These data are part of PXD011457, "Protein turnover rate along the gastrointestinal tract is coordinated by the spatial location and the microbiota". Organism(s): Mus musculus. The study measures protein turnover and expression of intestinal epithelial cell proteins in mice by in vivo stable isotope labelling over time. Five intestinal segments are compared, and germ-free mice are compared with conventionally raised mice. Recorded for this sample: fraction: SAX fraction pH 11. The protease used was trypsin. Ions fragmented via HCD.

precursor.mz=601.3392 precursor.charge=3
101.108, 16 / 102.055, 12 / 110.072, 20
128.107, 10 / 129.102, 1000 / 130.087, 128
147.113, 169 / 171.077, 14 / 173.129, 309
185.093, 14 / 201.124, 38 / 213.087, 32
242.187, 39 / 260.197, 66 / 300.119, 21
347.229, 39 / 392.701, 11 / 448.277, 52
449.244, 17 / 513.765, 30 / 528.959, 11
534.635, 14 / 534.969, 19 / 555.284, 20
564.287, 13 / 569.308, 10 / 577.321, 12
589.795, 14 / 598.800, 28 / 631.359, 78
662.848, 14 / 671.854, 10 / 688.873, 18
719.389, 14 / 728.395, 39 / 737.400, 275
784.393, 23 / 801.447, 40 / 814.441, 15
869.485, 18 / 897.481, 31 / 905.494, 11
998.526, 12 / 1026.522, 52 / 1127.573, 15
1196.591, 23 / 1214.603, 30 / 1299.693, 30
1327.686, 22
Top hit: SLKPDSIRSQLETSLK, almost certain, 99%
Mods: none
Theoretical neutral mass: 1800.9945 Da
Intensity explained: 84%
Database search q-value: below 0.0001
Protein's organism: Mus musculus
Residues the ladder does not order: S1-L2, S6-R8, S9-L11
Annotation: 147.11 (y1 +K); 260.20 (y2 +L); 347.23 (y3 +S); 448.28 (y4 +T); 577.32 (y5 +E); 905.49 (y8 +SQL); 631.36 (y11^2+ +SIR); 688.87 (y12^2+ +D); 737.40 (y13^2+ +P); 801.45 (y14^2+ +K); 534.64 (y14^3+); 201.12 (b2 +SL); 728.40 (b13^2+); 129.10 (y1-H2O); 130.09 (y1-NH3); 242.19 (y2-H2O); 719.39 (b13-H2O^2+); 173.13 (a2); 185.09 (int(PD-CO)); 213.09 (int(PD)); 300.12 (int(PDS)); 569.31 (int(PDSIR)); 101.11 (Imm-K); 102.06 (Imm-E); 534.97 (y14^3+ isotope)